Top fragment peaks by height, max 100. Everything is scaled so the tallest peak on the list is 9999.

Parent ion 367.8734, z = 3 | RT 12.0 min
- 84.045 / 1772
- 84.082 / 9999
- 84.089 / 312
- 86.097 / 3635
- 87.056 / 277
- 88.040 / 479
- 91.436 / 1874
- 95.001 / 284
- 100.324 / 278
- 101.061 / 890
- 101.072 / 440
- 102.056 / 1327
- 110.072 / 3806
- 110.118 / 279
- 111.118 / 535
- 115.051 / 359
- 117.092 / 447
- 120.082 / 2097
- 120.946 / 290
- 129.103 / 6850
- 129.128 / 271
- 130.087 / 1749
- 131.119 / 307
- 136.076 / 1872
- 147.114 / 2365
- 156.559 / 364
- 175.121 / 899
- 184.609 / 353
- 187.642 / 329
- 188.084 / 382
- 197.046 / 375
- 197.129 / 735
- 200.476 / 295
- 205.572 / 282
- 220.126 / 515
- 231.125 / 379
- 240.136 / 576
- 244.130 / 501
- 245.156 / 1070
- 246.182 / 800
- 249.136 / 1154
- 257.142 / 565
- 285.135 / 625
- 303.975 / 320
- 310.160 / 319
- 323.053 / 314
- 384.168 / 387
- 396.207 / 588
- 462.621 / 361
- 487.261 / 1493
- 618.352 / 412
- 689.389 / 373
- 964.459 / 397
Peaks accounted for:
84.045 immonium E-H2O
84.082 immonium K-NH3
88.040 immonium D
102.056 immonium E
110.072 immonium H
120.082 immonium F
129.103 y(1)-H2O
130.087 y(1)-NH3
147.114 y(1)
187.642 y(3)++
245.156 y(4)++
246.182 y(2)
249.136 b(2)-NH3
396.207 b(3)-NH3
487.261 y(8)++
618.352 y(5)
689.389 y(6)
Top candidate: KHFAEDKVK
ID confidence: confident
Competing matches: n/a
Modifications: none | Chemical formula: C50H80N14O14 | Monoisotopic mass: 1100.5978 Da | Matched intensity: 63% | Bond coverage: 7 of 8 | Species: Mus musculus | Order not shown by the fragments: H2-F3

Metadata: The sample was taken from Mus musculus. The sample: strain: B16F10; material: cells; genotype: stable expression of TurboID-MFN2; extract: streptavidin pull-down of biotinylated proteins. Proteins were cut into peptides with trypsin. Note that the data were acquired on Q Exactive with HCD fragmentation.